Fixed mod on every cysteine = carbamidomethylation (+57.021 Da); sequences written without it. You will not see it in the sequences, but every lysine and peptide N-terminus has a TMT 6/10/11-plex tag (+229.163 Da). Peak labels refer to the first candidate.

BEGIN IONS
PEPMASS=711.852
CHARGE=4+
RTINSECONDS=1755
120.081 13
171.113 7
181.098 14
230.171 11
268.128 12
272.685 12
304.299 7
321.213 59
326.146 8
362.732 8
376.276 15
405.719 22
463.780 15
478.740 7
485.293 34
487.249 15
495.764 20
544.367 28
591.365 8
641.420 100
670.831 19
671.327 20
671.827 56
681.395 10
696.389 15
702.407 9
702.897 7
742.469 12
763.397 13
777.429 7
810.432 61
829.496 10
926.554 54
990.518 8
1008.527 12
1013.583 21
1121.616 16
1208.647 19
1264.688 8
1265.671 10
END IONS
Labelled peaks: y1 +K (376.28), y3 +NT (591.37), y5 +DA (777.43), b5 (763.40), immonium F (120.08), whole tag (230.17)
Likeliest peptide: QANYGFSGDGAPSSTGNVQDANTK
Estimated probability: 60%
Lower-ranked matches: none

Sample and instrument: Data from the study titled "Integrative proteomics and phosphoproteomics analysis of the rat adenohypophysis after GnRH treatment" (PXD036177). Derived from Rattus norvegicus. Sample conditions: material: adenohypophysis; multiplexed conditions: negative control and GnRH (gonadorelin) treated. The digestion used trypsin. The mass spectrometer used was Q Exactive HF, with HCD as the fragmentation method.